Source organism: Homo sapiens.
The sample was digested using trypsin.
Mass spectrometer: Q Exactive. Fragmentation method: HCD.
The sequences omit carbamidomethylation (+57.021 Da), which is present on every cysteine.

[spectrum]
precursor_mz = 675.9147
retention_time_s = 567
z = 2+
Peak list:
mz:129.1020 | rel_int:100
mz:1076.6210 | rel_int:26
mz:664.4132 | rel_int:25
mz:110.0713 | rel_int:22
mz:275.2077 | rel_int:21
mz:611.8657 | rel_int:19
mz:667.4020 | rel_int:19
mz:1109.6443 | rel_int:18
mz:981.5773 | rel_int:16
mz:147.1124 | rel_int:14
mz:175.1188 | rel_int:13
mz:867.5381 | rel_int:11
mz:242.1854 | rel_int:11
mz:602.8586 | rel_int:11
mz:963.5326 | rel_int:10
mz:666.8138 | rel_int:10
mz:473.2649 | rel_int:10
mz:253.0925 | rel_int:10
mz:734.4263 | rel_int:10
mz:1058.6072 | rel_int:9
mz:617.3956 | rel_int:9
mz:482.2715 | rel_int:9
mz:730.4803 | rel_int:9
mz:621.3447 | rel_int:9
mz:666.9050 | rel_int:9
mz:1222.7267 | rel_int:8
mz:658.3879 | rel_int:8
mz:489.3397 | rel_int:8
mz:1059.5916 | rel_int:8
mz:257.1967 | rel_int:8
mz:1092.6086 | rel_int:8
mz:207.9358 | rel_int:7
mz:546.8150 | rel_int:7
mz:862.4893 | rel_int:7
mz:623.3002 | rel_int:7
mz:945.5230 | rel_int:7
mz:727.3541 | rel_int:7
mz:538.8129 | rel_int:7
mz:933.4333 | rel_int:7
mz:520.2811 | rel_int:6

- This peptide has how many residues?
  A total of 11 residues.

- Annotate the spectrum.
  147.1124 -> y1 +K; 275.2077 -> y2 +K; 489.3397 -> y4 +TL; 617.3956 -> y5 +Q; 730.4803 -> y6 +I; 867.5381 -> y7 +H; 981.5773 -> y8 +N; 1109.6443 -> y9 +Q; 1222.7267 -> y10 +I; 611.8657 -> y10(2+); 242.1854 -> b2 +KI; 621.3447 -> b5 +QNH; 734.4263 -> b6 +I; 862.4893 -> b7 +Q; 963.5326 -> b8 +T; 482.2715 -> b8(2+); 1076.6210 -> b9 +L; 538.8129 -> b9(2+); 602.8586 -> b10(2+) +K; 129.1020 -> y1-H2O; 257.1967 -> y2-H2O; 1092.6086 -> y9-NH3; 546.8150 -> y9-NH3(2+); 945.5230 -> b8-H2O; 473.2649 -> b8-H2O(2+); 1058.6072 -> b9-H2O; 1059.5916 -> b9-NH3; 666.9050 -> precursor-H2O(2+); 667.4020 -> precursor-NH3(2+); 110.0713 -> Imm-H

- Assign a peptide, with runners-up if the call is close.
  KIQNHIQTLKK
Confidence: 0.99
Other contenders: -